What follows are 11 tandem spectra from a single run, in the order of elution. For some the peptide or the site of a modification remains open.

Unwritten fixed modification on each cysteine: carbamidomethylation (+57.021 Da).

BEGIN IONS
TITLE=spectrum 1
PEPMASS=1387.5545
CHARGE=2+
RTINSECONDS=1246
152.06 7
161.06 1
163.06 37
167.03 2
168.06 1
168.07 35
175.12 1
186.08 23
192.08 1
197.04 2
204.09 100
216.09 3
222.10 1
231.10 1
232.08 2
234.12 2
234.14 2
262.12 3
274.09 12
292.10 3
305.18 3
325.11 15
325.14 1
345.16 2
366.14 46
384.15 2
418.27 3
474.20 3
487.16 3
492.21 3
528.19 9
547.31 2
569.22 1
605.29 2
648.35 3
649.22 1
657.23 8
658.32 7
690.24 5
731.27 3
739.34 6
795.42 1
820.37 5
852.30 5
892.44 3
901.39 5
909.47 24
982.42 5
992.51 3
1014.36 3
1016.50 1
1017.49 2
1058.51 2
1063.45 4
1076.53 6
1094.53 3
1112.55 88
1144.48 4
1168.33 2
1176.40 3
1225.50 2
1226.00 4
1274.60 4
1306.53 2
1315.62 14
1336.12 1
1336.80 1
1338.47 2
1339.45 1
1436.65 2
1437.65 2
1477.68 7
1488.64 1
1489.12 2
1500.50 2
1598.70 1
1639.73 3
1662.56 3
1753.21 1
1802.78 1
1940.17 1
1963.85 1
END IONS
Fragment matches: {"234.14": "y2", "305.18": "y3", "418.27": "y4", "547.31": "y5", "648.35": "y6", "795.42": "y7", "262.12": "b2", "492.21": "b4", "605.29": "b5", "345.16": "b3-H2O", "474.20": "b4-H2O", "658.32": "b6-H2O", "234.12": "a2", "168.07": "oxonium HexNAc-2H2O", "186.08": "oxonium HexNAc-H2O", "204.09": "oxonium HexNAc", "366.14": "oxonium HexHexNAc", "528.19": "oxonium Hex2HexNAc", "739.34": "Y3++", "820.37": "Y4++", "901.39": "Y5++", "909.47": "Y0", "1112.55": "Y1", "1315.62": "Y2", "1477.68": "Y3", "1639.73": "Y4", "231.10": "int TE"}
Candidates, best first:
#1 NFTEIASK with an N-glycan of about 1865 Da, composition not settled (90%)

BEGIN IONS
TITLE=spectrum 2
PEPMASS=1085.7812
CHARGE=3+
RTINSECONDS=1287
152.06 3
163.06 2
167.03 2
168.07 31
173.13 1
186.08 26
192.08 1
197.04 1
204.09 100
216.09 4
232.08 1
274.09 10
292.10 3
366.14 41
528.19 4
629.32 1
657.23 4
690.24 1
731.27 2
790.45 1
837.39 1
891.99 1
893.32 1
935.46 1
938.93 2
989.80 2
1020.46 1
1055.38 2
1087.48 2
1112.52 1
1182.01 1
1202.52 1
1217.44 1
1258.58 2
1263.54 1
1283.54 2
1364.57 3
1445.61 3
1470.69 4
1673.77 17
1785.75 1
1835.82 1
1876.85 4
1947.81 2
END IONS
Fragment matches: none made
Candidates, best first: unassigned

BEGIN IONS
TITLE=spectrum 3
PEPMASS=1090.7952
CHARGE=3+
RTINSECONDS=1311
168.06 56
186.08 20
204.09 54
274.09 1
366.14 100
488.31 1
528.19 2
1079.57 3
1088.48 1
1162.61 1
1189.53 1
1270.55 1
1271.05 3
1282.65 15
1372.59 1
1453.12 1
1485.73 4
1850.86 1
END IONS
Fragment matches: none made
Candidates, best first: unknown

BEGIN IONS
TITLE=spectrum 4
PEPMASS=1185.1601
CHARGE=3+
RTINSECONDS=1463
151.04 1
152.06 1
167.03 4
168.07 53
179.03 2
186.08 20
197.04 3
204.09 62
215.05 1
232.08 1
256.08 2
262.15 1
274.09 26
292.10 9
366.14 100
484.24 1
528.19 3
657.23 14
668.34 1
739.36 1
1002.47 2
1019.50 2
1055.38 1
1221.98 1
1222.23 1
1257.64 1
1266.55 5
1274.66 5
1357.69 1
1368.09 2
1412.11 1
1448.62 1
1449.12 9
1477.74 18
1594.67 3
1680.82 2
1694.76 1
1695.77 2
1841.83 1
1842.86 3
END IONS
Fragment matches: none made
Candidates, best first: unknown

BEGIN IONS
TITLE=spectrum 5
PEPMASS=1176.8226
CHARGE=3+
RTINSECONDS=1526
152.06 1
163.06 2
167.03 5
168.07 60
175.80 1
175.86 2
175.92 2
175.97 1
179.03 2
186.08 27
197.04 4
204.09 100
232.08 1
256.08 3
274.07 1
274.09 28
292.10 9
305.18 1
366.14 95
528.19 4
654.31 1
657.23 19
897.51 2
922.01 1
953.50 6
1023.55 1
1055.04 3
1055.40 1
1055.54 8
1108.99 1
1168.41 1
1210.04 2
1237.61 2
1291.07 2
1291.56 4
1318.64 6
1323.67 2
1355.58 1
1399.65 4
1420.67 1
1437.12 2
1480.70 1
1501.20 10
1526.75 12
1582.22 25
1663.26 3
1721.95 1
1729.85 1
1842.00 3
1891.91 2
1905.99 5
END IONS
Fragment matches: none made
Candidates, best first: not identified

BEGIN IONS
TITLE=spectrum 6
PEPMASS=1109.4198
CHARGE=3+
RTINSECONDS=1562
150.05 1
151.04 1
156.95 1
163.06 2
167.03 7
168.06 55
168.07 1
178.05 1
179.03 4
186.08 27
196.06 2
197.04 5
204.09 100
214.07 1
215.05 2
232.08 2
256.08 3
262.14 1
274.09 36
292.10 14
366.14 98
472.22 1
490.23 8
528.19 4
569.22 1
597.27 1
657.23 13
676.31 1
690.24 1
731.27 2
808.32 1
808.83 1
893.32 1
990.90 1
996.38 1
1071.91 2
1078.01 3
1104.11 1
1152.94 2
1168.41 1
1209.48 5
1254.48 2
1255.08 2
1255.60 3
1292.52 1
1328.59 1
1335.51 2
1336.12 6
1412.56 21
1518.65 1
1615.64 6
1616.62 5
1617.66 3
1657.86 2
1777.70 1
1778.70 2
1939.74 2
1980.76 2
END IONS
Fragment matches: {"262.14": "y2", "490.23": "y4", "676.31": "y5", "996.38": "y7", "472.22": "y4-H2O", "168.06": "oxonium HexNAc-2H2O", "186.08": "oxonium HexNAc-H2O", "204.09": "oxonium HexNAc", "274.09": "oxonium NeuAc-H2O", "292.10": "oxonium NeuAc", "366.14": "oxonium HexHexNAc", "528.19": "oxonium Hex2HexNAc", "657.23": "oxonium HexHexNAcNeuAc", "808.32": "Y2++", "1209.48": "Y0", "1412.56": "Y1", "1615.64": "Y2", "1777.70": "Y3", "1939.74": "Y4", "808.83": "Y2++ iso1", "1778.70": "Y3 iso1"}
Candidates, best first:
#1 VN[Glycan:HexNAc5Hex5NeuAc1]CCWPMDK (90%)
Theoretical neutral mass: 3325.2341 Da
Order not shown by the fragments: V1-N2, P6-M7, D8-K9

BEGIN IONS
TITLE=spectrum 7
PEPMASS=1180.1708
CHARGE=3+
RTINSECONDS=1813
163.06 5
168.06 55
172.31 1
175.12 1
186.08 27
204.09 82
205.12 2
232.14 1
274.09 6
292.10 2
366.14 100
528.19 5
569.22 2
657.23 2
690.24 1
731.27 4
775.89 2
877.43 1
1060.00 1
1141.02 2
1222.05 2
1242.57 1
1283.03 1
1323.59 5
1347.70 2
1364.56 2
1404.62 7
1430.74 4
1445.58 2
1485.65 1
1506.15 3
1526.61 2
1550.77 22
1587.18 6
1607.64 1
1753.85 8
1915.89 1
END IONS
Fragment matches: none made
Candidates, best first: no reliable match

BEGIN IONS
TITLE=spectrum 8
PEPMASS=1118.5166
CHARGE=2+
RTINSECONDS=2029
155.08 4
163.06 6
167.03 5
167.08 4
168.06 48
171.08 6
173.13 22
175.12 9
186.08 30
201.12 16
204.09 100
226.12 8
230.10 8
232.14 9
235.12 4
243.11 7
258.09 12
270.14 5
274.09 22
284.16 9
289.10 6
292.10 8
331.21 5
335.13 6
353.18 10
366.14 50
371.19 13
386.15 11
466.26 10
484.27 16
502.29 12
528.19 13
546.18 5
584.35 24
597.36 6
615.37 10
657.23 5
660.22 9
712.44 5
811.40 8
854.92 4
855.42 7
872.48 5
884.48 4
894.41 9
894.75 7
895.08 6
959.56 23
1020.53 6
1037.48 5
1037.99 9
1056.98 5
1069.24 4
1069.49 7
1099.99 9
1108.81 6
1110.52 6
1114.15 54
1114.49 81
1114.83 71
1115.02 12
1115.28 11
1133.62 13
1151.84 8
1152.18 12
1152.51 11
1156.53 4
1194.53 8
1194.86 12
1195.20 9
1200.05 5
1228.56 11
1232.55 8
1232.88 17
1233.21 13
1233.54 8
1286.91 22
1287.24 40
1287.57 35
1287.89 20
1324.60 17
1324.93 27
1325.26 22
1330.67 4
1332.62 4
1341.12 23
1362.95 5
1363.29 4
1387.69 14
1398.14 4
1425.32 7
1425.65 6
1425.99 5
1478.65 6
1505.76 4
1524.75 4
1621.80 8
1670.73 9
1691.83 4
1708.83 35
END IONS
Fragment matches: {"175.12": "y1", "232.14": "y2", "959.56": "y9", "1110.52": "b11-NH3", "168.06": "oxonium HexNAc-2H2O", "186.08": "oxonium HexNAc-H2O", "204.09": "oxonium HexNAc", "366.14": "oxonium HexHexNAc", "528.19": "oxonium Hex2HexNAc", "854.92": "Y1++", "1037.48": "Y3++", "1505.76": "Y0", "1708.83": "Y1", "855.42": "Y1++ iso1", "1037.99": "Y3++ iso1"}
Candidates, best first:
#1 ENTSDPSLVIAFGR with an N-glycan of about 730 Da, composition not settled (90%)

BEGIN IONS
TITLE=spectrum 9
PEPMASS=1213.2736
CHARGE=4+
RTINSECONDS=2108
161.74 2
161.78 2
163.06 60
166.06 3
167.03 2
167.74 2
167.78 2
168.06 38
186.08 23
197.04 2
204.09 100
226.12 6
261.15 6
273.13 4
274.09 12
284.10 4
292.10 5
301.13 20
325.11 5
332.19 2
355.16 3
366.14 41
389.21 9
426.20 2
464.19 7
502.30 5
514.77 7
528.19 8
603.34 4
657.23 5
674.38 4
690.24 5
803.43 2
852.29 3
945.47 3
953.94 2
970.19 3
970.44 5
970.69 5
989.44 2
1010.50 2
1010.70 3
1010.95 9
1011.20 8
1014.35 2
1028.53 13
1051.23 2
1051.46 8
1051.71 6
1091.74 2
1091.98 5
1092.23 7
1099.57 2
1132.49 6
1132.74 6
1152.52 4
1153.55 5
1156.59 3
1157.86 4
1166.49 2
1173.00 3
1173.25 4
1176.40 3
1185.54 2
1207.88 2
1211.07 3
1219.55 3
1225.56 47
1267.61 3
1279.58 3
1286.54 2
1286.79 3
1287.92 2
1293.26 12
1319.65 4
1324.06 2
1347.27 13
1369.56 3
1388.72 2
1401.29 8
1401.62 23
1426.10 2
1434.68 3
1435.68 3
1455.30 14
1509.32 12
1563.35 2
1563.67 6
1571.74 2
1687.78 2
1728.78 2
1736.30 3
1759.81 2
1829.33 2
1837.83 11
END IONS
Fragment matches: {"261.15": "y2", "332.19": "y3", "389.21": "y4", "502.30": "y5", "603.34": "y6", "674.38": "y7", "803.43": "y8", "1028.53": "y10", "514.77": "y10++", "1099.57": "y11", "1156.59": "y12", "1319.65": "y13", "1434.68": "y14", "1571.74": "y15", "1759.81": "y17", "953.94": "y18++", "1153.55": "y22++", "1211.07": "y23++", "1267.61": "y24++", "301.13": "b2", "464.19": "b3", "1051.46": "b8", "1166.49": "b9", "273.13": "a2", "168.06": "oxonium HexNAc-2H2O", "186.08": "oxonium HexNAc-H2O", "204.09": "oxonium HexNAc", "366.14": "oxonium HexHexNAc", "528.19": "oxonium Hex2HexNAc", "970.19": "Y2++++", "1010.70": "Y3++++", "1091.74": "Y5++++", "1157.86": "Y0+++", "1225.56": "Y1+++", "1293.26": "Y2+++", "1347.27": "Y3+++", "1401.29": "Y4+++", "1455.30": "Y5+++", "1736.30": "Y0++", "1837.83": "Y1++", "226.12": "int PQ", "355.16": "int PQE", "426.20": "int APQE", "970.44": "Y2++++ iso1", "970.69": "Y2++++ iso2", "1010.95": "Y3++++ iso1", "1011.20": "Y3++++ iso2", "1091.98": "Y5++++ iso1", "1092.23": "Y5++++ iso2", "1401.62": "Y4+++ iso1", "1435.68": "y14 iso1"}
Candidates, best first:
#1 YHYNCSLLDGTQLFTSHDYGAPQEATLGANK plus an N-glycan near 1378 Da; its composition is open (90%)

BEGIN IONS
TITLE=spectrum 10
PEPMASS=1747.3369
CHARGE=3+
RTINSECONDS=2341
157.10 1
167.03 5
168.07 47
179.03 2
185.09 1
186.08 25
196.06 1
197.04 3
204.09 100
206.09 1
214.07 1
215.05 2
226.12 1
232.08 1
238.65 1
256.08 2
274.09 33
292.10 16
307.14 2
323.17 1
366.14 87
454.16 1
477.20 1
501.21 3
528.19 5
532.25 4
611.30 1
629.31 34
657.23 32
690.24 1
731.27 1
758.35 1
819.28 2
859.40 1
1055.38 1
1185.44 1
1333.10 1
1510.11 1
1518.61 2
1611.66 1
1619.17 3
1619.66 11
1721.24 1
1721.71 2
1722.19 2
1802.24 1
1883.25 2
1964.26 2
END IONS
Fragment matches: none made
Candidates, best first: no peptide assigned

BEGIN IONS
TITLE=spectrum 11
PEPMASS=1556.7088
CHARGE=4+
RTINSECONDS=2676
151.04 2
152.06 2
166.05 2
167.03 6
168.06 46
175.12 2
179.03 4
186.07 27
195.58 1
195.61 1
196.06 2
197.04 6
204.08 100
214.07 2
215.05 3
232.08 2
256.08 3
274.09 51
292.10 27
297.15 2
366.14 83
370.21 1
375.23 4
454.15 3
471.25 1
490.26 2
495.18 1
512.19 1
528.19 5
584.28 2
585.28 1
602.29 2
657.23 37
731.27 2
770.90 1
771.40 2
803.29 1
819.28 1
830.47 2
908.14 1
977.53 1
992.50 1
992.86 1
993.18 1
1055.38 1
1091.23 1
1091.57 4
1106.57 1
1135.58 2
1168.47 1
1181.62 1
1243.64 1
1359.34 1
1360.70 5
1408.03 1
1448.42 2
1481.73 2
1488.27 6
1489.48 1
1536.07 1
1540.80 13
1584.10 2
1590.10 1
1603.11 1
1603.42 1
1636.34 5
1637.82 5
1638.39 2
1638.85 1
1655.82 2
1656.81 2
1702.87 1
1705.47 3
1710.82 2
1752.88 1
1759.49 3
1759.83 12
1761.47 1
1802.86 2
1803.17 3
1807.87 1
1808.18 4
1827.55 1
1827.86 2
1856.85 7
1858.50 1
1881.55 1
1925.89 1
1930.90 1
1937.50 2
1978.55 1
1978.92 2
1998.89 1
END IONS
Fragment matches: {"175.12": "y1", "375.23": "y3", "490.26": "y4", "830.47": "y7", "977.53": "y8", "1106.57": "y9", "1243.64": "y10", "1540.80": "y13", "770.90": "y13++", "1655.82": "y14", "1360.70": "y24++", "1488.27": "y27++", "992.50": "y27+++", "1636.34": "y30++", "1091.23": "y30+++", "370.21": "b4", "471.25": "b5", "602.29": "b6", "1637.82": "y14-H2O", "584.28": "b6-H2O", "168.06": "oxonium HexNAc-2H2O", "186.07": "oxonium HexNAc-H2O", "204.08": "oxonium HexNAc", "274.09": "oxonium NeuAc-H2O", "292.10": "oxonium NeuAc", "366.14": "oxonium HexHexNAc", "512.19": "oxonium HexHexNAcFuc", "528.19": "oxonium Hex2HexNAc", "657.23": "oxonium HexHexNAcNeuAc", "1359.34": "Y1+++", "1408.03": "Y1+Fuc+++", "297.15": "int PAQ", "771.40": "y13++ iso1", "1091.57": "y30+++ iso1"}
Candidates, best first:
#1 GVN[Glycan:HexNAc4Hex5Fuc1NeuAc2]VTMPAQPGTPPLSSTQLQIDPSLHEFQLVDLSR (90%)
Theoretical neutral mass: 6222.8082 Da
Order not shown by the fragments: G1-V4, P7-Q9, P10-T12, P13-I22, P24-L26, Q30-V32, L34-S35

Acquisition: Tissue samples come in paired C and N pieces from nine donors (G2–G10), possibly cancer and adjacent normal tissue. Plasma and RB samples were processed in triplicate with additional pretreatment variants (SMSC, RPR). Protease for the digest: trypsin. Fragmentation type: HCD.